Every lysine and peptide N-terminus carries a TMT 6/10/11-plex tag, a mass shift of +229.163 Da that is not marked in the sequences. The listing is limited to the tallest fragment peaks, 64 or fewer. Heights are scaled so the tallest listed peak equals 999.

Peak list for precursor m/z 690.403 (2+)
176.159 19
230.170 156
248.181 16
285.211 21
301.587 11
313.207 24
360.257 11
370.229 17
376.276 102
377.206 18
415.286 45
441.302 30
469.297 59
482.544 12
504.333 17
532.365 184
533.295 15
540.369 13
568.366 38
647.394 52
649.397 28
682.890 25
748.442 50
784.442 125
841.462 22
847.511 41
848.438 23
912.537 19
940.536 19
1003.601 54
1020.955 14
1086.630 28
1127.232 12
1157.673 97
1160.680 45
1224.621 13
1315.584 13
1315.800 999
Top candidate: M(ox)GVVTDGVK
Match confidence: firm, 99%
Mods: oxidation on M1; Formula: C54[13C]8H108N12[15N]2O18S; Theoretical neutral mass: 1378.7896 Da; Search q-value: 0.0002; Precursor neutral mass: 1378.791 Da; Stretches of unproven order: G2-V3, G7-V8
Interpreted peaks: 532.37 [y3] | 230.17 [intact tag] | 784.44 [b6-CH4SO] | 376.28 [y1] | 469.30 [b3-CH4SO] | 1003.60 [y8] | 647.39 [y4] | 748.44 [y5] | 847.51 [y6] | 568.37 [b4-CH4SO] | 848.44 [b6] | 841.46 [b7-CH4SO] | 940.54 [b8-CH4SO] | 377.21 [b1] | 370.23 [b2-CH4SO] | 533.30 [b3]

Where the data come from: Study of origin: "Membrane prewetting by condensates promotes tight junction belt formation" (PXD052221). This one is from Canis lupus familiaris. APEX2 biotin-phenol labelling, SP3 digestion with trypsin, TMT10plex labelling, high-pH fractionation into 6 fractions, nanoLC on Orbitrap Fusion Lumos, data-dependent acquisition. Experimental condition: strain: MDCK-II. Proteins were digested with trypsin. Recorded on Orbitrap Fusion Lumos.